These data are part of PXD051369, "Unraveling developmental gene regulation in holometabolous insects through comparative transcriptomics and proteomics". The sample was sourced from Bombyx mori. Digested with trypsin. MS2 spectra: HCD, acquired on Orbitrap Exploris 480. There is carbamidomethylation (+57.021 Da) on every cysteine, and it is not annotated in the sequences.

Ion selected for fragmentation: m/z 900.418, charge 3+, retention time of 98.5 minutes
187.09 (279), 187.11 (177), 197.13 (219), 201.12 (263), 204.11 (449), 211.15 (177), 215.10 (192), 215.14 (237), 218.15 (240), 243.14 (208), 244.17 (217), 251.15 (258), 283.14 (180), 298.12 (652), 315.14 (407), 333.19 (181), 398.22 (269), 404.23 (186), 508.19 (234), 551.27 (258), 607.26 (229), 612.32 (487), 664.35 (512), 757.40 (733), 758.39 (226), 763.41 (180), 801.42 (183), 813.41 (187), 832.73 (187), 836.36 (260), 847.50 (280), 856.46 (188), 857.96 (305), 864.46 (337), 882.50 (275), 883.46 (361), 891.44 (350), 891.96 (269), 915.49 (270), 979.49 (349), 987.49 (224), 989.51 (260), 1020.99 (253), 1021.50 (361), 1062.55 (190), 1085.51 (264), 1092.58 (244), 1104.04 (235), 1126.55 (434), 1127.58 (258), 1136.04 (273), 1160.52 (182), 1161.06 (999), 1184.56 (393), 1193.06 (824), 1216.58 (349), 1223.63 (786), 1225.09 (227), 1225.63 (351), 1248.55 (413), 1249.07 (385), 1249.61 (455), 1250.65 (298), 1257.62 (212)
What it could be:
1. WQNTETQERGEDVFDTVLM[Oxidation]ATGR, 99%
Modifications: oxidation on M19; Bonds covered: 13 of 22; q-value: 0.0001; Stretches of unproven order: W1-Q2, T6-D12, T21-R23
Annotated peaks:
187.09 279 unknown
187.11 177 unknown
197.13 219 unknown
201.12 263 unknown
204.11 449 unknown
211.15 177 unknown
215.10 192 unknown
215.14 237 unknown
218.15 240 unknown
243.14 208 unknown
244.17 217 unknown
251.15 258 unknown
283.14 180 unknown
298.12 652 b2-NH3
315.14 407 b2
333.19 181 y3
398.22 269 unknown
404.23 186 y4
508.19 234 unknown
551.27 258 y5
607.26 229 b10-NH3++
612.32 487 unknown
664.35 512 y6
757.40 733 unknown
758.39 226 unknown
763.41 180 y7
801.42 183 unknown
813.41 187 unknown
832.73 187 unknown
836.36 260 unknown
847.50 280 unknown
856.46 188 unknown
857.96 305 unknown
864.46 337 y8
882.50 275 unknown
883.46 361 unknown
891.44 350 unknown
891.96 269 unknown
915.49 270 y9-CH4SO
979.49 349 y9
987.49 224 unknown
989.51 260 unknown
1020.99 253 y18++
1021.50 361 y18++ M+1
1062.55 190 unknown
1085.51 264 y19++
1092.58 244 unknown
1104.04 235 y20-CH4SO++
1126.55 434 y10
1127.58 258 unknown
1136.04 273 y20++
1160.52 182 unknown
1161.06 999 y21-CH4SO++
1184.56 393 y21-NH3++
1193.06 824 y21++
1216.58 349 unknown
1223.63 786 unknown
1225.09 227 unknown
1225.63 351 y11
1248.55 413 y22-NH3++
1249.07 385 unknown
1249.61 455 unknown
1250.65 298 unknown
1257.62 212 unknown